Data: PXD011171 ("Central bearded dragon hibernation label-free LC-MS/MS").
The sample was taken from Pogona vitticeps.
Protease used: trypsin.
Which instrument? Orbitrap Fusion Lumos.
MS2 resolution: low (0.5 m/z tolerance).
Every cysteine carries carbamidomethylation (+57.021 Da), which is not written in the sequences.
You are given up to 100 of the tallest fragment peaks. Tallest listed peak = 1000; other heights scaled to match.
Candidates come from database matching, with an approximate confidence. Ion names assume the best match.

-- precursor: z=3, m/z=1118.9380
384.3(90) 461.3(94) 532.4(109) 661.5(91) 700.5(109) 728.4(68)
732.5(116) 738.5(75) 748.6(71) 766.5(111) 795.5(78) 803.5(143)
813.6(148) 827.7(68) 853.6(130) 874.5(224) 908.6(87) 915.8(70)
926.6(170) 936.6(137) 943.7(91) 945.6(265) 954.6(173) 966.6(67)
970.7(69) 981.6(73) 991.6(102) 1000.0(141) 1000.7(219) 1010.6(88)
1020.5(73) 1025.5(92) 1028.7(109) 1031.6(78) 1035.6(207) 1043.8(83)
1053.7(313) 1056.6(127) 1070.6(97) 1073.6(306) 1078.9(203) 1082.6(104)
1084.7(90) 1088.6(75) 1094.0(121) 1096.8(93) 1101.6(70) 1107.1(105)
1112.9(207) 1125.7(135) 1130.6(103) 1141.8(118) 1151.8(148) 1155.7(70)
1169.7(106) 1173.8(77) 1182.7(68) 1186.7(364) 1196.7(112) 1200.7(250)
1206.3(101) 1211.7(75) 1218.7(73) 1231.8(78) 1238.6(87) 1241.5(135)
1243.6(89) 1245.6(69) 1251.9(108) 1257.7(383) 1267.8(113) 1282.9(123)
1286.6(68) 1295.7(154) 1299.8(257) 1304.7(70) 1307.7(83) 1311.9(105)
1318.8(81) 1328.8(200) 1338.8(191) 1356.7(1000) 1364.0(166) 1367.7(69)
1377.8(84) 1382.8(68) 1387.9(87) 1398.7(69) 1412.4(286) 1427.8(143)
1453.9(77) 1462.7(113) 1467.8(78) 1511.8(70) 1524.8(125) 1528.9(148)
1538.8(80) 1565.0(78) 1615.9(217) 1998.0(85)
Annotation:
461.3 y(4)
532.4 y(5) +A
661.5 y(6) +E
732.5 y(7) +A
803.5 y(8) +A
874.5 y(9) +A
945.6 y(10) +A
1073.6 y(11) +Q
1186.7 y(12) +L
1299.8 y(13) +L
1427.8 y(14) +Q
1528.9 y(15) +T
1615.9 y(16) +S
1000.0 y(20)^2
1151.8 y(23)^2 +FGV
1251.9 y(25)^2 +TV
1295.7 y(26)^2 +S
1364.0 y(27)^2 +H
1565.0 y(31)^2
1043.8 y(31)^3
766.5 b(7)
853.6 b(8) +S
954.6 b(9) +T
1053.7 b(10) +V
1200.7 b(11) +F
1257.7 b(12) +G
1356.7 b(13) +V
1453.9 b(14) +P
1524.8 b(15) +A
1028.7 b(20)^2
1141.8 b(22)^2 +LL
1241.5 b(24)^2 +QA
1412.4 b(28)^2
1070.6 b(32)^3
1056.6 y(11)-17
1169.7 y(12)-17
1511.8 y(15)-17
748.6 b(7)-18
936.6 b(9)-18
1035.6 b(10)-18
1182.7 b(11)-18
1196.7 b(23)-18^2
1267.8 b(25)-18^2
738.5 a(7)
1328.8 a(13)
1338.8 b(13)-18 or b(27)-18^2
Possible sequences:
1. ILSDVTHSTVFGVPASKSTQLLQAAAAEASLNK (confident)
Formula: C147H244N40O49 | Theoretical neutral mass: 3353.7831 Da | Mass error: +2.7 ppm | Backbone bonds with an ion: 25 of 32 | Source protein: AP2-associated protein kinase 1 isoform X1 (AAK1, A0ABM5EP71) | Species: Pogona vitticeps | Observed mass: 3353.792 Da | Residues whose order the peaks leave open: S3-T6, S16-K17, S30-N32